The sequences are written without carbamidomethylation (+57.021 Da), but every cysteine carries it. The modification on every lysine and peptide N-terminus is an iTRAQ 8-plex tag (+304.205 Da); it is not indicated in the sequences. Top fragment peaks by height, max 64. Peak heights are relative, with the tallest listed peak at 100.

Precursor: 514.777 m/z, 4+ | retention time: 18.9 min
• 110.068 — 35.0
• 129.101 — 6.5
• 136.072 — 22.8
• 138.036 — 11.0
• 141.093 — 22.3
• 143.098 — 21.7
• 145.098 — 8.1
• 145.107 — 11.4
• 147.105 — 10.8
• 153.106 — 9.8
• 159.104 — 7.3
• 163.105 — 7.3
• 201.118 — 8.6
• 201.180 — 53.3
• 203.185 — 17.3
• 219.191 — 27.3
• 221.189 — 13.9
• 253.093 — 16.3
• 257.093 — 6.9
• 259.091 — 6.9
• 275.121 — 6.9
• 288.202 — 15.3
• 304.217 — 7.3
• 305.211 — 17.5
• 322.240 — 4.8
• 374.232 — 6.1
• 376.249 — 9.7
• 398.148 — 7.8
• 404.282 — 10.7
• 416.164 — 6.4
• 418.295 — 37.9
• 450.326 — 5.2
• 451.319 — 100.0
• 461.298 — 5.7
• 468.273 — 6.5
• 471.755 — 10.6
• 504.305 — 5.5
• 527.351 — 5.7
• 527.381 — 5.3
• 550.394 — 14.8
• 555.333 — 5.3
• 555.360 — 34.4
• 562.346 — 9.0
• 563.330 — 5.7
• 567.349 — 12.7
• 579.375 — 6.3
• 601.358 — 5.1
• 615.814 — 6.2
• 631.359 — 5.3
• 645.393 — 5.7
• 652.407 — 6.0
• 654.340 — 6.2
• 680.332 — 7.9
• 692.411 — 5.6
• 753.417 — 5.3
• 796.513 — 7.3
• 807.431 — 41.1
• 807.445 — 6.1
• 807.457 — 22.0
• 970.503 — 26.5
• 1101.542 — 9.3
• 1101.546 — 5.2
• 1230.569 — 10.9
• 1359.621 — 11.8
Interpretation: LHHDYMEEFVK
Posterior probability: 99%
Share of listed intensity explained: 32%
Cleavages seen: 10 of 10
Source protein: UDP-glycosyltransferase (Ahy_A02g009889, A0A445EIG1)
Species: Arachis hypogaea
Annotated peaks:
| m/z | ion |
|---|---|
| 305.211 | intact tag |
| 418.295 | b1 |
| 451.319 | y1 |
| 527.351 | a2 |
| 550.394 | y2 |
| 555.360 | b2 |
| 680.332 | b8^2 |
| 692.411 | b3 |
| 807.445 | b4 |
| 970.503 | b5 |
| 1101.546 | b6 |
| 1230.569 | b7 |
| 1359.621 | b8 |

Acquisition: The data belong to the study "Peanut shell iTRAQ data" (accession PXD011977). Origin (species): Arachis hypogaea. Sample details: run type: fraction series; material: shell; extract: high-pH reversed-phase peptide fraction; itraq channels: mixed treatment conditions. The digesting enzyme was trypsin. Spectrometer: TripleTOF 5600.